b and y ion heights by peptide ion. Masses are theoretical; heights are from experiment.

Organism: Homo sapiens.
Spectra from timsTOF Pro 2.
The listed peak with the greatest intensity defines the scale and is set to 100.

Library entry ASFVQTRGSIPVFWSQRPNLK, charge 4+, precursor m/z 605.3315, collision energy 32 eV
467.741 62 b9++
471.293 76 y4
514.785 69 y8++
588.320 13 y9++
627.394 6 y5
686.380 100 y11++
755.452 22 y6
790.421 21 b7
842.484 64 y7
896.462 6 b16++
934.474 35 b9
943.523 77 y16++
1028.564 75 y8
1047.558 17 b10
1057.087 31 y18++
1175.632 29 y9

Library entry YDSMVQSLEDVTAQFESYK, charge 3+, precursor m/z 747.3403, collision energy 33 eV
397.208 31 y3
436.711 51 y7++
497.170 48 b4
526.251 25 y4
596.238 79 b5
673.319 36 y5
724.297 32 b6
801.378 29 y6
872.415 42 y7
872.425 13 y15++
973.463 52 y8
1168.483 100 b10
1187.558 50 y10
1368.599 13 b12

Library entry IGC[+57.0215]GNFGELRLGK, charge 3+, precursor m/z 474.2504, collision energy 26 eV
317.218 58 y3
460.272 73 y8++
473.319 20 y4
545.804 32 y10++
586.404 42 y5
625.819 67 y11++
654.330 100 y12++
715.446 43 y6
772.468 37 y7
919.536 49 y8
1090.600 26 y10
1104.526 51 b10

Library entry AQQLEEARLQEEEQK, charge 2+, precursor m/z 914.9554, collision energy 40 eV
275.171 53 y2
328.162 71 b3
404.214 79 y3
441.246 89 b4
533.257 57 y4
699.331 62 b6
903.442 60 y7
1059.543 100 y8
1130.580 31 y9
1167.612 45 b10
1259.623 16 y10
1425.697 38 b12

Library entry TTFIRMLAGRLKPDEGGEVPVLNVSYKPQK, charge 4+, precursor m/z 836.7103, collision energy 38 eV
372.224 33 y3
425.245 51 y7++
482.267 38 y8++
500.319 22 y4
538.809 70 y9++
636.869 100 y11++
663.382 42 y5
750.397 27 b6
750.414 39 y6
800.953 54 b14++
849.483 45 y7
893.985 46 b16++
922.496 27 b17++
963.526 63 y8
978.507 32 y18++
987.017 50 b18++
991.539 44 b9
1036.552 96 b19++
1076.610 20 y9
1134.612 35 b21++
1175.678 54 y10
1248.176 9 b23++
1272.731 35 y11
1371.799 19 y12

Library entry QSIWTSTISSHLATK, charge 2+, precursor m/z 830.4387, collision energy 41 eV
216.098 30 b2
329.182 78 b3
515.261 17 b4
616.309 37 b5
656.373 35 y6
743.405 100 y7
856.489 26 y8
957.536 54 y9
1004.505 19 b9
1044.568 36 y10
1145.616 89 y11
1331.695 32 y12
1444.779 28 y13
1513.765 14 b14

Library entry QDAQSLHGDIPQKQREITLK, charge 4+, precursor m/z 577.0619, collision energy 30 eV
244.093 47 b2
315.130 32 b3
361.245 43 y3
444.269 65 y7++
530.221 25 b5
572.346 100 y9++
620.872 73 y10++
677.414 43 y11++
734.928 52 y12++
763.438 72 y13++
831.968 62 y14++
887.531 54 y7
888.510 56 y15++
1015.626 28 y8

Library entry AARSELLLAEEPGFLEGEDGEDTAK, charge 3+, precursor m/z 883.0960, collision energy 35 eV
371.216 40 b7++
427.758 3 b8++
434.225 30 y4
463.277 55 b9++
515.257 45 b5
527.798 44 b10++
582.257 39 y11++
592.320 100 b11++
620.289 31 y6
640.846 31 b12++
655.791 42 y12++
669.357 39 b13++
732.828 85 y14++
735.316 32 y7
741.425 39 b7
742.891 27 b14++
797.349 52 y15++
799.433 10 b15++
854.509 22 b8
861.871 32 y16++
863.954 92 b16++
864.358 33 y8
892.465 43 b17++
921.380 42 y9
925.547 39 b9
1010.473 48 y19++
1050.422 31 y10
1054.589 19 b10
1107.532 34 b21++
1163.506 39 y11
1183.632 46 b11
1215.569 32 b23++
1310.575 20 y12
1367.596 16 y13
1464.649 34 y14
1597.858 17 b15

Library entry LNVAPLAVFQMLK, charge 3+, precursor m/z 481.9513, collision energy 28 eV
391.237 79 y3
398.240 100 b4
495.293 43 b5
519.296 60 y4
523.807 62 y9++
608.377 71 b6
666.364 34 y5
765.433 64 y6
778.482 47 b8
836.470 41 y7
1046.607 73 y9
1117.644 38 y10